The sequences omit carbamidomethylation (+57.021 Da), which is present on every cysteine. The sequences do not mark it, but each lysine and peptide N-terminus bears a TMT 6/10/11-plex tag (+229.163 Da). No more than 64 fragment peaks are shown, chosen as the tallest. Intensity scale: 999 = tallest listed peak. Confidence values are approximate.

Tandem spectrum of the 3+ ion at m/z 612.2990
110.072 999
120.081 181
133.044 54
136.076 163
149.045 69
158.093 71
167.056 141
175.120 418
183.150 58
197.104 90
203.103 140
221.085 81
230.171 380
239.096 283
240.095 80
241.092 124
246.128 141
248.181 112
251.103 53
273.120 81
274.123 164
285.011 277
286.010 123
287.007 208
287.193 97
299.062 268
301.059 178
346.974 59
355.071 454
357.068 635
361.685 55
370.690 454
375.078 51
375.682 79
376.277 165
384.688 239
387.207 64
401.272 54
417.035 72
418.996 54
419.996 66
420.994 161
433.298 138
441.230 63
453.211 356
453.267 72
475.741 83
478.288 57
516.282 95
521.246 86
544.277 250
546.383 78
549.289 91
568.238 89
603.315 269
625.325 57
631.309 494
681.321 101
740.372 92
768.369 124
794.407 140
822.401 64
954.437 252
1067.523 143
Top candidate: GPCSHLCLIN[+0.9840]YN[+0.9840]R
Posterior probability: 0.99
PTMs: deamidation on N10 and deamidation on N12
Calculated mass: 1833.8705 Da
Mass error: +2.6 ppm
Matched intensity: 51%
Cleavages seen: 10 of 12
Protein: Prolow-density lipoprotein receptor-related protein 1 (Lrp1, Q91ZX7)
Organism: Mus musculus
Order not fixed by the main ion series: P2-C3, Y11-N12
Identified fragments:
110.072 H immonium
133.044 C(cam) immonium
136.076 Y immonium
158.093 y1-NH3
175.120 y1
230.171 cleaved tag
246.128 internal LC-CO
273.120 y2-NH3
274.123 internal LC
287.193 b1
375.682 b5-H2O(2+)
384.688 b5(2+)
387.207 internal LCL
441.230 b6(2+)
453.211 y3
516.282 a3
521.246 b7(2+)
544.277 b3
568.238 y4
603.315 a4
625.325 b9-H2O(2+)
631.309 b4
681.321 y5
740.372 a5
768.369 b5
794.407 y6
954.437 y7
1067.523 y8

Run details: The sample originates from Mus musculus. Conditions of this sample: strain: C57BL/6J; material: pancreatic islets.